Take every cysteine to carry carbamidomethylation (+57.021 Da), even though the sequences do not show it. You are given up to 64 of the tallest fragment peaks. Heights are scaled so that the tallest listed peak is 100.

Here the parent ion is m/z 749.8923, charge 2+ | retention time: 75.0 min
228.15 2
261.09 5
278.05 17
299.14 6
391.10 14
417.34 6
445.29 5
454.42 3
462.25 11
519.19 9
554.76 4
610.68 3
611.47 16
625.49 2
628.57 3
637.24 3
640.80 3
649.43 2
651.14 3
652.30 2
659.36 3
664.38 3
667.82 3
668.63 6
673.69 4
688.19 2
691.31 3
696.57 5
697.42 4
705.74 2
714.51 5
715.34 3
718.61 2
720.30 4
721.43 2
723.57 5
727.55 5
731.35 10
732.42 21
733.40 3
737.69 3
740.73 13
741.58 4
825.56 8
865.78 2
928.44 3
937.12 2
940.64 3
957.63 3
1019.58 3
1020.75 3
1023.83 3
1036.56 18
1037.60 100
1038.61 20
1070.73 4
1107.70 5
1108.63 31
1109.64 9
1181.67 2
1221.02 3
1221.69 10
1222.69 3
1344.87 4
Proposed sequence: YNLAPDELEK(+8.01)YK(+8.01) (0.99)
Chemical formula: C56[13C]12H103N11[15N]4O22; Precursor error: +1.0 ppm; Bond coverage: 8 of 11; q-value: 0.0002; Source protein: UPF0355 protein SAV0387 (SAV0387, Q99WJ2); Protein's organism: Staphylococcus aureus; Order not shown by the fragments: Y1-N2, L8-E9, Y11-K12
Peak identities: b2-NH3 261.09, b2 278.05, b3 391.10, b4-NH3 445.29, y3 454.42, b4 462.25, y8++ 519.19, y10++ 611.47, y5 696.57, p-H2O++ 740.73, y6 825.56, y7 940.64, y8-H2O 1019.58, y8 1037.60, y8 M+1 1038.61, y9 1108.63, y9 M+1 1109.64, b10 1181.67, y10 1221.69, y10 M+1 1222.69

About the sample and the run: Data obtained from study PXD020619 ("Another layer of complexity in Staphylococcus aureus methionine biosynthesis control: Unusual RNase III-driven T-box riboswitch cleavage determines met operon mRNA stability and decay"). The sample derives from Staphylococcus aureus subsp. aureus str. Newman. The protease here was trypsin. Fragmented using CID. Fragment tolerance: 0.5 m/z.